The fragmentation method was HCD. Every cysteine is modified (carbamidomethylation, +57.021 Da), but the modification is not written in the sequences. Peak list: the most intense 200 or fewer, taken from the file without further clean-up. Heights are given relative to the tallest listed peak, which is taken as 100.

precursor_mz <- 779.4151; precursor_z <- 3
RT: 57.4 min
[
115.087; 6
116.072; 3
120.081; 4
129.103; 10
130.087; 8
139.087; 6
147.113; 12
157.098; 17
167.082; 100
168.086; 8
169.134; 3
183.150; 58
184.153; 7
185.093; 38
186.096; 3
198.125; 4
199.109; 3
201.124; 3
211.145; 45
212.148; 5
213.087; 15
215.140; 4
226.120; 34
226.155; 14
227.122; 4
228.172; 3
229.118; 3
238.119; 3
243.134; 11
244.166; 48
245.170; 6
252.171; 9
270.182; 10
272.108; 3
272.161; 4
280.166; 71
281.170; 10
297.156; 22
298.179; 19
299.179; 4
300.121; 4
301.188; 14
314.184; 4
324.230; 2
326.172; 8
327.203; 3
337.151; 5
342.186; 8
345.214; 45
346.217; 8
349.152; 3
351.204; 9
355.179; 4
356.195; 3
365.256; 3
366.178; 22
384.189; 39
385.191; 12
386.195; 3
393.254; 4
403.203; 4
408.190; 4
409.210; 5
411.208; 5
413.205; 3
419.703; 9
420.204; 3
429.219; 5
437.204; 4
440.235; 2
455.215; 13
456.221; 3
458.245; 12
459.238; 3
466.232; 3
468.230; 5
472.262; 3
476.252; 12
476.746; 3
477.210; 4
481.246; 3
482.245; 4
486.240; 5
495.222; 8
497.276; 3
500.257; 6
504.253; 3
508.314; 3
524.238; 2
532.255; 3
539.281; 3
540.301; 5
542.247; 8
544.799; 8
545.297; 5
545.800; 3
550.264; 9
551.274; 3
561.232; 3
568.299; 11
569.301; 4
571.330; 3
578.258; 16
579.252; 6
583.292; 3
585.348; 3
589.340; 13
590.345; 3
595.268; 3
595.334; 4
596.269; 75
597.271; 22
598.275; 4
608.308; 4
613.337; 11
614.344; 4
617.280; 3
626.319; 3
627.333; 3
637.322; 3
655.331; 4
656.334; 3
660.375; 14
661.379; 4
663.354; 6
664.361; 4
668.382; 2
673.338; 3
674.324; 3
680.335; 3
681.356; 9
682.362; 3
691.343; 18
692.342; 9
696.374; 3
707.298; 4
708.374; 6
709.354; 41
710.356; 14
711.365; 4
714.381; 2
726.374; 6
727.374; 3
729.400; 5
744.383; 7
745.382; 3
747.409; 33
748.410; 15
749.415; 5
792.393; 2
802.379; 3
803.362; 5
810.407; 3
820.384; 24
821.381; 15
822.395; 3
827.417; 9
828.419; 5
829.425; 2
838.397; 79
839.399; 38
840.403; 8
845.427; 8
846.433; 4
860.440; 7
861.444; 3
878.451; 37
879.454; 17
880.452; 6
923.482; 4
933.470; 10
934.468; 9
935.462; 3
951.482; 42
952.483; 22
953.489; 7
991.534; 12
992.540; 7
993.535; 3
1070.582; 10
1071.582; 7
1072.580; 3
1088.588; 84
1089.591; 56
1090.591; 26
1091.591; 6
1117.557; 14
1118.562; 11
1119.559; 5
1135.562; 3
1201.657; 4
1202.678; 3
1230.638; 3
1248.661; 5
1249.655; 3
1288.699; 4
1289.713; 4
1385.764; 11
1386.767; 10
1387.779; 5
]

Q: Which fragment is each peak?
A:
- 129.103: y1-H2O
- 130.087: y1-NH3
- 147.113: y1
- 157.098: int(SP-CO)
- 167.082: int(SP-H2O)
- 168.086: int(SP-H2O) isotope
- 183.150: int(LP-CO)
- 184.153: int(LP-CO) isotope
- 185.093: int(SP)
- 186.096: int(SP) isotope
- 198.125: a2
- 199.109: int(TP)
- 201.124: int(SL)
- 211.145: int(LP)
- 212.148: int(LP) isotope
- 213.087: int(PD)
- 215.140: int(IE-CO)
- 226.120: b2
- 226.155: y2-H2O
- 227.122: b2 isotope
- 229.118: int(DI)
- 243.134: int(IE)
- 244.166: y2
- 245.170: y2 isotope
- 272.161: int(SAL)
- 280.166: int(LPS-H2O)
- 281.170: int(LPS-H2O) isotope
- 297.156: b3
- 298.179: int(LPS)
- 299.179: int(LPS) isotope
- 300.121: int(SPD)
- 324.230: int(LPL)
- 326.172: int(PDI)
- 327.203: y3-H2O
- 342.186: int(PLM)
- 345.214: y3
- 346.217: y3 isotope
- 356.195: a4
- 366.178: b4-H2O
- 384.189: b4
- 385.191: b4 isotope
- 386.195: b4 2nd isotope
- 403.203: int(LMSA)
- 413.205: int(SPDI)
- 429.219: int(PLMS)
- 455.215: int(PDIE)
- 456.221: int(PDIE) isotope
- 458.245: y4-H2O
- 476.252: y4
- 481.246: b5
- 500.257: int(PLMSA)
- 508.314: int(PSLPL)
- 544.799: y10++
- 545.297: y10++ isotope
- 545.800: y10++ 2nd isotope
- 568.299: int(PDIEL)
- 569.301: int(PDIEL) isotope
- 571.330: y5-H2O
- 578.258: b6-H2O
- 589.340: y5
- 590.345: y5 isotope
- 596.269: b6
- 597.271: b6 isotope
- 598.275: b6 2nd isotope
- 613.337: int(PLMSAL)
- 614.344: int(PLMSAL) isotope
- 660.375: y6
- 661.379: y6 isotope
- 681.356: a7
- 682.362: a7 isotope
- 691.343: b7-H2O
- 692.342: b7-H2O isotope
- 709.354: b7
- 710.356: b7 isotope
- 711.365: b7 2nd isotope
- 729.400: y7-H2O
- 747.409: y7
- 748.410: y7 isotope
- 749.415: y7 2nd isotope
- 810.407: a8
- 820.384: b8-H2O
- 821.381: b8-H2O isotope
- 838.397: b8
- 839.399: b8 isotope
- 840.403: b8 2nd isotope
- 860.440: y8-H2O
- 861.444: y8-H2O isotope
- 878.451: y8
- 879.454: y8 isotope
- 880.452: y8 2nd isotope
- 923.482: a9
- 933.470: b9-H2O
- 934.468: b9-H2O isotope
- 951.482: b9
- 952.483: b9 isotope
- 953.489: b9 2nd isotope
- 991.534: y9
- 992.540: y9 isotope
- 993.535: y9 2nd isotope
- 1070.582: y10-H2O
- 1071.582: y10-H2O isotope
- 1072.580: y10-H2O 2nd isotope
- 1088.588: y10
- 1089.591: y10 isotope
- 1090.591: y10 2nd isotope
- 1091.591: y10 3rd isotope
- 1117.557: b11-H2O
- 1118.562: b11-H2O isotope
- 1119.559: b11-H2O 2nd isotope
- 1135.562: b11
- 1230.638: b12-H2O
- 1248.661: b12
- 1249.655: b12 isotope
- 1288.699: y12
- 1289.713: y12 isotope
- 1385.764: y13
- 1386.767: y13 isotope
- 1387.779: y13 2nd isotope

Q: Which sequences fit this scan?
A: {"PQASPDIELPSLPLMSALMTPK": "secure, 99%"}

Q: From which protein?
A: DNA-(apurinic or apyrimidinic site) endonuclease 2 (APEX2, Q9UBZ4), residues 404 to 425.

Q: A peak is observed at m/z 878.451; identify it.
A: m/z 878.451, ion y8, the last 8 residues (MSALMTPK), charge 1+.

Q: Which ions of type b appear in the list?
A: b2, b3, b4, b5, b6, b7, b8, b9, b11 and b12.